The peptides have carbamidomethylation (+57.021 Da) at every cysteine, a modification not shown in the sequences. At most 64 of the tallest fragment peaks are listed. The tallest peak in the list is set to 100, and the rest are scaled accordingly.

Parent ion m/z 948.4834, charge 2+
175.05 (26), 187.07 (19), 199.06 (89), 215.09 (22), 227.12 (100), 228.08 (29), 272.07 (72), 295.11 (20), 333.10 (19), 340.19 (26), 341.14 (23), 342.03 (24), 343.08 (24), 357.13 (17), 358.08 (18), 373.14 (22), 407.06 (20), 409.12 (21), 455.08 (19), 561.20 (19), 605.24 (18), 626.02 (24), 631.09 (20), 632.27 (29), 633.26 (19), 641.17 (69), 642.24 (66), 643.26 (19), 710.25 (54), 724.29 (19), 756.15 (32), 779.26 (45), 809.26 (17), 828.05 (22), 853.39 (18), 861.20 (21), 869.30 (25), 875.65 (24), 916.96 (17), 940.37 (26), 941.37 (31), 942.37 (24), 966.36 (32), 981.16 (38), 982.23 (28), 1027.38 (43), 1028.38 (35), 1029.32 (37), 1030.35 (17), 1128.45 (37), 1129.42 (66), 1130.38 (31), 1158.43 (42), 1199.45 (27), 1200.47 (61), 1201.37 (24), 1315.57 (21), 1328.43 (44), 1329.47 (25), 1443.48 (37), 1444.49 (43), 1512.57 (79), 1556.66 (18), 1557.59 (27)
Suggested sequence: LLILDEATSALDYSSER [high, 99%]
Matched intensity: 35%
Bond coverage: 12 of 16
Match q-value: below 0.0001
From protein: Cyclic nucleotide-regulated ABC bacteriocin/lantibiotic exporters (Tery_1352, Q116A9)
Residues: 917-933
Order not fixed by the main ion series: Y13-E16
Ions assigned: 175.05 (y1) | 199.06 (a2) | 227.12 (b2) | 340.19 (b3) | 373.14 (y3-H2O) | 641.17 (y5) | 756.15 (y6) | 779.26 (y14^2+) | 869.30 (y7) | 940.37 (y8) | 1027.38 (y9) | 1028.38 (y9 isotope) | 1128.45 (y10) | 1199.45 (y11) | 1328.43 (y12) | 1329.47 (y12 isotope) | 1443.48 (y13) | 1556.66 (y14)

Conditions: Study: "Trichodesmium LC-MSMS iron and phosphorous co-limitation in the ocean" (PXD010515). The sample comes from Trichodesmium erythraeum IMS101. The sample: strain: IMS101. Protein digestion was performed with trypsin. MS instrument: Orbitrap Fusion. Low-resolution MS/MS; allow 0.5 m/z on fragment masses.